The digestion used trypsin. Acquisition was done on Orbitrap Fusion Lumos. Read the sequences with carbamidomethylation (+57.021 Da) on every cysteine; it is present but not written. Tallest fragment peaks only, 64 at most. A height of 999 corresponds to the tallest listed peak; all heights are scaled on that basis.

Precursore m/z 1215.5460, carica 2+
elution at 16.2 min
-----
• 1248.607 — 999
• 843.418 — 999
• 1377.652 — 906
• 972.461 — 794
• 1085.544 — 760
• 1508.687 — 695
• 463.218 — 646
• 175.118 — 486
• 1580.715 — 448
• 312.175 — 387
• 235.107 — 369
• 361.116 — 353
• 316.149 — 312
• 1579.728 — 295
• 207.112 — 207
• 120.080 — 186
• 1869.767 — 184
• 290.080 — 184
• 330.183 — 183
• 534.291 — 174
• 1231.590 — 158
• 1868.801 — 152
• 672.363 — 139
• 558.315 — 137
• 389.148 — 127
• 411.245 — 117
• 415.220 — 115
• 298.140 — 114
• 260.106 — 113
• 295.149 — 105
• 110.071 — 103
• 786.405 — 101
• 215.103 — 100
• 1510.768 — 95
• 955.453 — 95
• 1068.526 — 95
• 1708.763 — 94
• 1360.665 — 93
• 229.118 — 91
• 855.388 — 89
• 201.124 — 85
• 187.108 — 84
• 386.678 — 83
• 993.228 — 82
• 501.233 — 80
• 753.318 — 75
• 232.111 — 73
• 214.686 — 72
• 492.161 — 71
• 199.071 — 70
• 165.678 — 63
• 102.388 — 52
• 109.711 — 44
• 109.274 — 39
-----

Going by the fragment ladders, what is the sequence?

Charge 2+ and m/z 1215.5460 put the neutral mass of the precursor at 2429.077 Da.

y series, read from the C-terminus, beginning at water plus a proton (19.018):
y1 175.118: +156.100 = R
y2 312.175: +137.057 = H
y3 411.245: +99.070 = V
y4 558.315: +147.070 = F
y6 786.405: +228.090 = a gap that fits M + P, or N + N (order open)
y7 843.418: +57.013 = G
y8 972.461: +129.043 = E
y9 1085.544: +113.083 = L/I
y10 1248.607: +163.063 = Y
y11 1377.652: +129.045 = E
y12 1508.687: +131.035 = M
y13 1579.728: +71.041 = A
y14 1708.763: +129.035 = E
y15 1868.801: +160.038 = C(+57.02)
Gap from the last y ion to MH+: 561.28 = an unresolved gap

b series, read from the N-terminus, starting from a proton (1.007):
b2 235.107: +234.100 = a gap that fits A + Y, or F + S, or H + P (order open)
b4 463.218: +228.111 = a gap that fits D + L/I, or E + V, or M + P (order open)

Joining the ladders at b 463.218 and y 1868.801: 99.07 = V

Together the steps give [gap 234.100][gap 228.111]VCEAMEYLEG[gap 228.090]FVHR, with each open stretch written as its mass. Each L may be isoleucine.

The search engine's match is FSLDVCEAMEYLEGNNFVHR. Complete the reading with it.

234.100: FS, 234.100 by calculation
228.111: LD, 228.111 by calculation
228.090: NN, 228.086 by calculation
The peptide's calculated mass is 2429.078 Da.

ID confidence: 99%
Peak annotations: 110.071 imm. H, 120.080 imm. F, 175.118 y1, 187.108 DV-28 internal, 201.124 SL internal, 207.112 a2, 215.103 DV internal, 229.118 LD internal, 232.111 VC-28 internal, 235.107 b2, 260.106 VC internal, 290.080 CE internal, 295.149 y2-17, 298.140 SLD-18 internal, 312.175 y2, 316.149 SLD internal, 330.183 b3-18, 361.116 CEA internal, 389.148 VCE internal, 411.245 y3, 415.220 SLDV internal, 463.218 b4, 492.161 CEAM internal, 558.315 y4, 786.405 y6, 843.418 y7, 972.461 y8, 1068.526 y9-17, 1085.544 y9, 1231.590 y10-17, 1248.607 y10, 1377.652 y11, 1508.687 y12, 1579.728 y13, 1708.763 y14, 1868.801 y15